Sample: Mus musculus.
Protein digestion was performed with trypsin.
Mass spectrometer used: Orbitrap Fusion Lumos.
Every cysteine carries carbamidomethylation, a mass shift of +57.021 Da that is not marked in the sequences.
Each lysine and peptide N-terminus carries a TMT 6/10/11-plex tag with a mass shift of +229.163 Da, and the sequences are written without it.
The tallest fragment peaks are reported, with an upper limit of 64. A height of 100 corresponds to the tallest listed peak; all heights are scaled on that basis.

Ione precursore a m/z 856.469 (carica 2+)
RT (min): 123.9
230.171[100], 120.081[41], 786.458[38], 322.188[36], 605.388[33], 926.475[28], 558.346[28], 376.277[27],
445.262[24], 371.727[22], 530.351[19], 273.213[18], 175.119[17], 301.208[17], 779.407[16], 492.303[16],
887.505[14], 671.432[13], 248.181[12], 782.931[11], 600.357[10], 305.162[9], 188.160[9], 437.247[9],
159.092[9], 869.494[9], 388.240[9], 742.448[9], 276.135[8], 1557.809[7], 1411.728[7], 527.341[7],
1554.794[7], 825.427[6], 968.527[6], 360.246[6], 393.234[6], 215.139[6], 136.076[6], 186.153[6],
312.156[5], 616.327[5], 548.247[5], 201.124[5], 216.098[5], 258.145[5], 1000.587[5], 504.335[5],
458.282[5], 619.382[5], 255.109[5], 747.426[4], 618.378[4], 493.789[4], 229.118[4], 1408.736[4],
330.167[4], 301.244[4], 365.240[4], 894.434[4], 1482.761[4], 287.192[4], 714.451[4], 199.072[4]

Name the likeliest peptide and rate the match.
ASGIIDTLFQDRF
P(correct): 0.99
Lower-ranked matches: none close

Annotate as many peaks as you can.
322.188: y2 +RF
825.427: y6
926.475: y7 +T
1411.728: y12
301.208: b1 +A
388.240: b2 +S
445.262: b3 +G
558.346: b4 +I
671.432: b5 +I
786.458: b6 +D
887.505: b7 +T
1000.587: b8 +L
305.162: y2-NH3
548.247: y4-NH3
869.494: b7-H2O
273.213: a1
360.246: a2
530.351: a4
258.145: SGI internal
312.156: IDT-H2O internal
330.167: IDT internal
120.081: imm. F
230.171: cleaved tag

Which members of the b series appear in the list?
b1, b2, b3, b4, b5, b6, b7 and b8.

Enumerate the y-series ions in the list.
y2, y6, y7 and y12.

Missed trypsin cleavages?
1 missed, following R12.

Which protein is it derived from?
Clusterin (Clu, Q06890), residues 182 to 194.